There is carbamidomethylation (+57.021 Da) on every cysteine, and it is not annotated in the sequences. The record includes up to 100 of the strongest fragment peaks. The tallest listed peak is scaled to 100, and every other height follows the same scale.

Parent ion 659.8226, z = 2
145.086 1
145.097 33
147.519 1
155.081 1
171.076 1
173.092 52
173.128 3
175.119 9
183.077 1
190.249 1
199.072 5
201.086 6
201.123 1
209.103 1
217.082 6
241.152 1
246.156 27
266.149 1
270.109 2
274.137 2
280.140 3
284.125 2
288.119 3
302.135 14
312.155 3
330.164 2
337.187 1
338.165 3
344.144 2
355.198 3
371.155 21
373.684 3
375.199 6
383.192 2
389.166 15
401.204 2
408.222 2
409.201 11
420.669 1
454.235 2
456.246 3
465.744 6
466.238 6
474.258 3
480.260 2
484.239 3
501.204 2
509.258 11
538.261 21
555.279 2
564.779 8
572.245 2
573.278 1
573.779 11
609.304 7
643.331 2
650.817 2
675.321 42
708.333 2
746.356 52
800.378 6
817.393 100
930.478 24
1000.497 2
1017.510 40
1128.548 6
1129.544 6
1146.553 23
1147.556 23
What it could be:
#1 TAESIAAHYEAR: 0.99
Modified residues: none
Elemental formula: C56H87N17O20
Matched intensity: 92%
Bonds covered: 11 of 11
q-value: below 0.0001
Protein match: Methionine--tRNA ligase (metG, Q6MMA3)
Species: Bdellovibrio bacteriovorus
Observed mass: 1317.631 Da
Stretches of unproven order: none
What each peak is: 817.393 is y7; 173.092 is b2; 746.356 is y6; 675.321 is y5; 1017.510 is y9; 145.097 is a2; 246.156 is y2; 930.478 is y8; 1147.556 is y10 M+1; 1146.553 is y10; 538.261 is y4; 371.155 is b4-H2O; 389.166 is b4; 302.135 is b3; 509.258 is y9 2+; 573.779 is y10 2+; 409.201 is y7 2+; 175.119 is y1; 564.779 is y10-H2O 2+; 609.304 is y11 2+; 375.199 is y3; 217.082 is internal ES; 1129.544 is y10-H2O M+1; 1128.548 is y10-H2O; 465.744 is y8 2+; 201.086 is internal AE; 199.072 is internal ES-H2O; 312.155 is internal ESI-H2O; 173.128 is internal SI-CO; 280.140 is internal AAH; 373.684 is y6 2+; 484.239 is b5-H2O; 288.119 is internal AES; 650.817 is precursor-H2O 2+; 270.109 is internal AES-H2O; 330.164 is internal ESI; 555.279 is b6-H2O; 284.125 is b3-H2O; 401.204 is internal AESI; 274.137 is a3; 201.123 is internal SI; 209.103 is internal AH; 155.081 is b2-H2O; 183.077 is internal AE-H2O

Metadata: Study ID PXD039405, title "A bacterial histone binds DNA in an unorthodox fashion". enzyme=trypsin. Fragmentation was carried out by HCD.